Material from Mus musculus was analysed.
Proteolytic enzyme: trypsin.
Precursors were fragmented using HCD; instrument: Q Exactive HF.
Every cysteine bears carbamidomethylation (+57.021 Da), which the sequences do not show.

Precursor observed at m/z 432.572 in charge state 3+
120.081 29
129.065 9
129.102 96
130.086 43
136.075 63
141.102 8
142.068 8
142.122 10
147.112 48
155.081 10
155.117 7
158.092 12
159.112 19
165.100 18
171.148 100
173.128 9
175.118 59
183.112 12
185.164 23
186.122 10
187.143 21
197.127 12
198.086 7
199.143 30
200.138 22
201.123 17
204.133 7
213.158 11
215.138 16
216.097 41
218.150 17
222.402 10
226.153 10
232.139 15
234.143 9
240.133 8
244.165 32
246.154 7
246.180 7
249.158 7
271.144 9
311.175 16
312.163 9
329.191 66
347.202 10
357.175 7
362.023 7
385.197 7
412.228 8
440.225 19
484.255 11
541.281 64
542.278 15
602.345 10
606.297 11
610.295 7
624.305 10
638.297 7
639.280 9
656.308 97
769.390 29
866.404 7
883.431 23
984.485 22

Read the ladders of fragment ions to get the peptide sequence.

In neutral form, the 3+ precursor at m/z 432.572 has a mass of 1294.694 Da.

The y-ion series, read from the C-terminus, with a start of 19.018 (water plus a proton):
y1 175.118: +156.100 = R
y2 246.154: +71.036 = A
y3 347.202: +101.048 = T
y4 484.255: +137.053 = H
y5 541.281: +57.026 = G
y6 656.308: +115.027 = perhaps D
y7 769.390: +113.082 = L/I
y8 883.431: +114.041 = N
y9 984.485: +101.054 = T
Subtracting the last y ion from MH+: 311.22 = a stretch that the mass alone does not identify

Combined: [311.22]TNL[115.027]GHTAR. These steps give only the mass of each gap. L is written for L/I.

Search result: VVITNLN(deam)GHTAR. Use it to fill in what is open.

VVI accounts for the 311.22 gap (calc. 311.221).
N(deam) accounts for the 115.027 gap (calc. 115.027).
Whole peptide: calculated 1294.699 Da, measured 1294.694.

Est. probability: 99%
Assignments: 175.118 -> y1, 246.154 -> y2, 347.202 -> y3, 484.255 -> y4, 541.281 -> y5, 271.144 -> y5²⁺, 656.308 -> y6, 769.390 -> y7, 385.197 -> y7²⁺, 883.431 -> y8, 984.485 -> y9, 199.143 -> b2, 158.092 -> y1-NH3, 329.191 -> y3-H2O, 165.100 -> y3-H2O²⁺, 638.297 -> y6-H2O, 639.280 -> y6-NH3, 866.404 -> y8-NH3, 171.148 -> a2, 185.164 -> int. VI-CO, 187.143 -> int. IT-CO, 197.127 -> int. IT-H2O, 198.086 -> int. TN-H2O, 213.158 -> int. VI, 215.138 -> int. IT, 216.097 -> int. TN